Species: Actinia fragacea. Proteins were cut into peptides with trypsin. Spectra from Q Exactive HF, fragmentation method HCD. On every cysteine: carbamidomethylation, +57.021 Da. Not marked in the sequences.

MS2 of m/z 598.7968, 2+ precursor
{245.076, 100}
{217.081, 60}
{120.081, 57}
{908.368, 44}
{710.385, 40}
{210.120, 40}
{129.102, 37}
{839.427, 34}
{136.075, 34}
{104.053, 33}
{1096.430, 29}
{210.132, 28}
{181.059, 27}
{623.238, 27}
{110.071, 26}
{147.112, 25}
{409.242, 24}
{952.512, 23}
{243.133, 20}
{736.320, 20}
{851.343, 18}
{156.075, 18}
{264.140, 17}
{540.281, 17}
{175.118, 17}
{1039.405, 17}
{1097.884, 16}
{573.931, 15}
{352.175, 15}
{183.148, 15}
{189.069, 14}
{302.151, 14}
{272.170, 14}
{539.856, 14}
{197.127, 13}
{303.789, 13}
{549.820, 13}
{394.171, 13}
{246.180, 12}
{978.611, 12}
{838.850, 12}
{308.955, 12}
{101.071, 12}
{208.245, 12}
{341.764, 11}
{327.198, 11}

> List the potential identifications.
DELEGLMYVK
Confidence: 0.99
Other candidates: -

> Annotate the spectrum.
245.076 (b2), 217.081 (a2), 710.385 (y6), 129.102 (y1-H2O), 839.427 (y7), 136.075 (Y immonium), 104.053 (M immonium), 147.112 (y1), 409.242 (y3), 952.512 (y8), 540.281 (y4), 302.151 (internal-GLM), 246.180 (y2)

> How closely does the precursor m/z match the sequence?
The m/z calculates to 598.7970, so the error is -0.4 ppm.

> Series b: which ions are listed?
b2.

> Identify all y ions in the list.
y1, y2, y3, y4, y6, y7 and y8.

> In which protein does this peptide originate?
EH domain-binding protein 1-like isoform X1 (LOC116292830, A0A6P8HTM4, Actinia tenebrosa), residues 238 to 247.